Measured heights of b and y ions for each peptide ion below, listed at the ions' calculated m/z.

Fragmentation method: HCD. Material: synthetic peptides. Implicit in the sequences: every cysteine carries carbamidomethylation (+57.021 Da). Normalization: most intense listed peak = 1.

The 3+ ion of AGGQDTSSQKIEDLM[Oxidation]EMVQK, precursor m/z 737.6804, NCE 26
Masse 129.066 Int. 0.13 b2
Masse 147.113 Int. 0.21 y1
Masse 186.087 Int. 0.21 b3
Masse 275.171 Int. 0.11 y2
Masse 314.146 Int. 0.16 b4
Masse 374.240 Int. 0.08 y3
Masse 429.173 Int. 0.11 b5
Masse 447.725 Int. 0.03 y7 2+
Masse 505.280 Int. 0.05 y4
Masse 530.221 Int. 0.05 b6
Masse 537.265 Int. 0.05 b11 2+
Masse 569.760 Int. 0.05 y9 2+
Masse 617.253 Int. 0.05 b7
Masse 634.323 Int. 0.11 y5
Masse 659.299 Int. 0.08 b13 2+
Masse 690.349 Int. 0.16 y11 2+
Masse 704.285 Int. 0.05 b8
Masse 715.842 Int. 0.05 b14 2+
Masse 754.378 Int. 0.21 y12 2+
Masse 781.358 Int. 0.24 y6
Masse 797.894 Int. 0.21 y13 2+
Masse 841.410 Int. 0.39 y14 2+
Masse 891.934 Int. 0.39 y15 2+
Masse 894.442 Int. 0.11 y7
Masse 919.401 Int. 0.03 b17 2+
Masse 949.448 Int. 1.00 y16 2+
Masse 960.438 Int. 0.05 b10
Masse 1009.469 Int. 0.21 y8
Masse 1013.477 Int. 0.61 y17 2+
Masse 1041.988 Int. 0.11 y18 2+
Masse 1070.498 Int. 0.11 y19 2+
Masse 1073.522 Int. 0.03 b11
Masse 1138.512 Int. 0.24 y9
Masse 1251.596 Int. 0.05 y10
Masse 1507.750 Int. 0.08 y12

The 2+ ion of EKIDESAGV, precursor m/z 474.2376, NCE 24
Masse 118.086 Int. 0.38 y1
Masse 175.108 Int. 1.00 y2
Masse 246.145 Int. 0.13 y3
Masse 258.145 Int. 0.02 b2
Masse 333.177 Int. 0.12 y4
Masse 371.229 Int. 0.06 b3
Masse 387.187 Int. 0.02 b7 2+
Masse 415.698 Int. 0.05 b8 2+
Masse 462.219 Int. 0.04 y5
Masse 486.256 Int. 0.06 b4
Masse 577.246 Int. 0.04 y6
Masse 615.298 Int. 0.08 b5
Masse 690.330 Int. 0.07 y7
Masse 702.330 Int. 0.08 b6
Masse 773.368 Int. 0.43 b7
Masse 818.425 Int. 0.01 y8
Masse 830.389 Int. 0.40 b8

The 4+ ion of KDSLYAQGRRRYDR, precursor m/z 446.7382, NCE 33
Masse 175.119 Int. 1.00 y1
Masse 244.129 Int. 0.03 b2
Masse 305.159 Int. 0.03 y4 2+
Masse 447.569 Int. 0.09 y10 3+
Masse 485.264 Int. 0.06 y11 3+
Masse 514.275 Int. 0.49 y12 3+
Masse 537.278 Int. 0.17 b13 3+
Masse 552.617 Int. 1.00 y13 3+

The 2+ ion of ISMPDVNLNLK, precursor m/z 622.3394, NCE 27
Masse 147.113 Int. 0.02 y1
Masse 201.123 Int. 0.19 b2
Masse 332.164 Int. 0.01 b3
Masse 374.240 Int. 0.03 y3
Masse 456.761 Int. 0.70 y8 2+
Masse 487.324 Int. 0.02 y4
Masse 522.281 Int. 0.40 y9 2+
Masse 601.367 Int. 0.05 y5
Masse 700.435 Int. 0.07 y6
Masse 815.462 Int. 0.07 y7
Masse 912.515 Int. 1.00 y8
Masse 1043.555 Int. 0.10 y9
Masse 1130.587 Int. 0.13 y10

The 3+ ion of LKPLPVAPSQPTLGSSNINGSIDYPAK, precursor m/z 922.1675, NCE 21
Masse 242.186 Int. 0.17 b2
Masse 315.203 Int. 0.75 y3
Masse 478.266 Int. 0.25 y4
Masse 593.293 Int. 0.17 y5
Masse 615.366 Int. 0.25 b12 2+
Masse 648.444 Int. 0.08 b6
Masse 671.908 Int. 0.33 b13 2+
Masse 700.419 Int. 0.17 b14 2+
Masse 706.377 Int. 0.08 y6
Masse 711.847 Int. 0.08 y14 2+
Masse 719.481 Int. 0.25 b7
Masse 743.935 Int. 0.17 b15 2+
Masse 768.389 Int. 0.17 y15 2+
Masse 787.451 Int. 0.17 b16 2+
Masse 844.473 Int. 0.33 b17 2+
Masse 850.430 Int. 0.33 y8
Masse 867.439 Int. 0.58 y17 2+
Masse 901.015 Int. 0.67 b18 2+
Masse 958.036 Int. 0.25 b19 2+
Masse 964.473 Int. 1.00 y9
Masse 1023.511 Int. 0.25 y20 2+
Masse 1031.625 Int. 0.50 b10
Masse 1077.557 Int. 0.25 y10
Masse 1144.118 Int. 0.25 b23 2+
Masse 1157.090 Int. 0.17 y23 2+
Masse 1191.600 Int. 0.25 y11
Masse 1225.650 Int. 0.25 b24 2+
Masse 1229.725 Int. 0.08 b12
Masse 1262.158 Int. 0.17 y25 2+
Masse 1278.632 Int. 0.25 y12
Masse 1342.809 Int. 0.08 b13
Masse 1365.664 Int. 0.17 y13
Masse 1422.686 Int. 0.42 y14

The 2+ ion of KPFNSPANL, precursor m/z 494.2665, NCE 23
Masse 132.102 Int. 0.36 y1
Masse 226.155 Int. 0.09 b2
Masse 246.145 Int. 0.40 y2
Masse 317.182 Int. 0.01 y3
Masse 336.179 Int. 0.13 b6 2+
Masse 371.698 Int. 0.07 b7 2+
Masse 373.223 Int. 0.06 b3
Masse 414.235 Int. 0.14 y4
Masse 428.719 Int. 0.38 b8 2+
Masse 487.266 Int. 0.08 b4
Masse 501.267 Int. 0.06 y5
Masse 574.298 Int. 0.32 b5
Masse 615.310 Int. 0.02 y6
Masse 671.351 Int. 0.03 b6
Masse 742.388 Int. 1.00 b7
Masse 762.378 Int. 0.02 y7
Masse 856.431 Int. 0.89 b8

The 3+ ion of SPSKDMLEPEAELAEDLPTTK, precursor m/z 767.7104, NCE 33
Masse 147.113 Int. 0.10 y1
Masse 185.092 Int. 0.09 b2
Masse 248.160 Int. 0.15 y2
Masse 272.124 Int. 0.02 b3
Masse 349.208 Int. 0.08 y3
Masse 380.189 Int. 0.02 b7 2+
Masse 400.219 Int. 0.03 b4
Masse 444.710 Int. 0.03 b8 2+
Masse 446.261 Int. 1.00 y4
Masse 493.237 Int. 0.06 b9 2+
Masse 515.246 Int. 0.09 b5
Masse 557.758 Int. 0.07 b10 2+
Masse 559.345 Int. 0.32 y5
Masse 593.276 Int. 0.09 b11 2+
Masse 646.286 Int. 0.10 b6
Masse 657.798 Int. 0.03 b12 2+
Masse 674.372 Int. 0.19 y6
Masse 707.359 Int. 0.03 y13 2+
Masse 714.340 Int. 0.05 b13 2+
Masse 759.371 Int. 0.20 b7
Masse 803.415 Int. 0.35 y7
Masse 874.452 Int. 0.50 y8
Masse 888.413 Int. 0.53 b8
Masse 985.466 Int. 0.02 b9
Masse 987.536 Int. 0.23 y9
Masse 1114.509 Int. 0.05 b10
Masse 1116.578 Int. 0.09 y10
Masse 1185.546 Int. 0.06 b11
Masse 1187.615 Int. 0.11 y11
Masse 1314.588 Int. 0.12 b12

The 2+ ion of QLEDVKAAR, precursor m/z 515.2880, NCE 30
Masse 175.119 Int. 0.25 y1
Masse 223.148 Int. 0.02 y4 2+
Masse 242.150 Int. 0.20 b2
Masse 246.156 Int. 0.11 y2
Masse 272.682 Int. 0.22 y5 2+
Masse 317.193 Int. 0.42 y3
Masse 330.195 Int. 0.12 y6 2+
Masse 371.193 Int. 0.05 b3
Masse 394.717 Int. 0.24 y7 2+
Masse 445.288 Int. 0.56 y4
Masse 451.259 Int. 0.22 y8 2+
Masse 486.219 Int. 0.04 b4
Masse 544.357 Int. 0.44 y5
Masse 585.288 Int. 0.02 b5
Masse 659.383 Int. 0.46 y6
Masse 788.426 Int. 1.00 y7
Masse 855.457 Int. 0.02 b8
Masse 901.510 Int. 0.13 y8